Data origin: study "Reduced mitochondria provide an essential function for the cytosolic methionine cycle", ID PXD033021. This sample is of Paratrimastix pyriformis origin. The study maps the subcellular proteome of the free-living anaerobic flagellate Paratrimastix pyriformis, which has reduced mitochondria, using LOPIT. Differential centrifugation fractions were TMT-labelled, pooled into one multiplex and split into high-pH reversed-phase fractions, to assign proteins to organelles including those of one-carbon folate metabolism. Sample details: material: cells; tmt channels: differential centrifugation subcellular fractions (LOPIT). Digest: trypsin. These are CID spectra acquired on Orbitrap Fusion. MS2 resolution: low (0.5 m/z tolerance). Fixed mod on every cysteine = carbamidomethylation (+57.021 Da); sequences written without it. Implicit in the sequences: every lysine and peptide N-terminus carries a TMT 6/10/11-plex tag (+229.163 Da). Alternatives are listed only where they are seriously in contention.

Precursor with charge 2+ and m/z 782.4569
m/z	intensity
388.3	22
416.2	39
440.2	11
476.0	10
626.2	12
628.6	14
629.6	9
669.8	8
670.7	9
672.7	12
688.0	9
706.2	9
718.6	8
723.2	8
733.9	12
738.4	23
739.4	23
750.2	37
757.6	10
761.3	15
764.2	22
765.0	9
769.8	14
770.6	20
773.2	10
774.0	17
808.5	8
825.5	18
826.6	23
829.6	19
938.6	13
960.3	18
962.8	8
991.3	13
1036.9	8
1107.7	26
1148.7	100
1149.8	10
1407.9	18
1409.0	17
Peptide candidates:
1. GEPLLSPLAPNAR	99%
Precursor error: +0.6 ppm
Explained intensity: 43%
Protein's organism: Paratrimastix pyriformis
Marked peaks:
388.3	22	a2
416.2	39	b2
440.2	11	y4-17
476.0	10	?
626.2	12	?
628.6	14	?
629.6	9	?
669.8	8	?
670.7	9	?
672.7	12	?
688.0	9	?
706.2	9	?
718.6	8	?
723.2	8	?
733.9	12	?
738.4	23	y7
739.4	23	?
750.2	37	?
757.6	10	?
761.3	15	?
764.2	22	?
765.0	9	?
769.8	14	?
770.6	20	?
773.2	10	?
774.0	17	?
808.5	8	b6-18 or y8-17
825.5	18	y8
826.6	23	b6
829.6	19	?
938.6	13	y9
960.3	18	?
962.8	8	?
991.3	13	?
1036.9	8	?
1107.7	26	b9
1148.7	100	y11
1149.8	10	y11 M+1
1407.9	18	?
1409.0	17	?